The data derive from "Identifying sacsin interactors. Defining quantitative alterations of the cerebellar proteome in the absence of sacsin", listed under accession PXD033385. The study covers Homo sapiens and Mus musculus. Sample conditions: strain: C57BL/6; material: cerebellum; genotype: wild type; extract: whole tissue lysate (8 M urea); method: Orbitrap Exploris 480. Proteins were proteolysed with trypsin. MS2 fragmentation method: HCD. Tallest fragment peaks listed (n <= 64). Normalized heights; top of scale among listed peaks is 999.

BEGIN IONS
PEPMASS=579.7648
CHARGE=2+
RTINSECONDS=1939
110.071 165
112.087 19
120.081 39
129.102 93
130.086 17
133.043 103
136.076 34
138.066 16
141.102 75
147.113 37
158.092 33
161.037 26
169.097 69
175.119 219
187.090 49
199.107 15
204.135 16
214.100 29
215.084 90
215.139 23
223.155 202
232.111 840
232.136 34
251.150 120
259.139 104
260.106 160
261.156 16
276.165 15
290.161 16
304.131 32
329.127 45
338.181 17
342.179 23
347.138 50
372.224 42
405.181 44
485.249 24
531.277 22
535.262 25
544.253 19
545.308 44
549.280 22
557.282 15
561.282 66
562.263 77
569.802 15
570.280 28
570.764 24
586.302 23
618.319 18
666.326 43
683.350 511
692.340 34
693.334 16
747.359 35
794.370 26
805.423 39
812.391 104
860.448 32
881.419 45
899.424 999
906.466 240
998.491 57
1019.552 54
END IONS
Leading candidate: C(cam)VSEPTFYR
Confidence in the match: 99%
Formula: C51H75N13O16S
Error: -2.2 ppm
Share of listed intensity explained: 61%
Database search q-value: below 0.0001
Peak labels: Imm-R-NH3 112.087, Imm-F 120.081, a1 133.043, Imm-Y 136.076, y1-NH3 158.092, y1 175.119, int(PT) 199.107, a2 232.111, b2 260.106, b3-H2O 329.127, y2 338.181, y5^2 342.179, b3 347.138, y3 485.249, parent-H2O^2 570.764, y4 586.302, y5-NH3 666.326, y5 683.350, y6 812.391, y7-H2O 881.419, y7 899.424, y8 998.491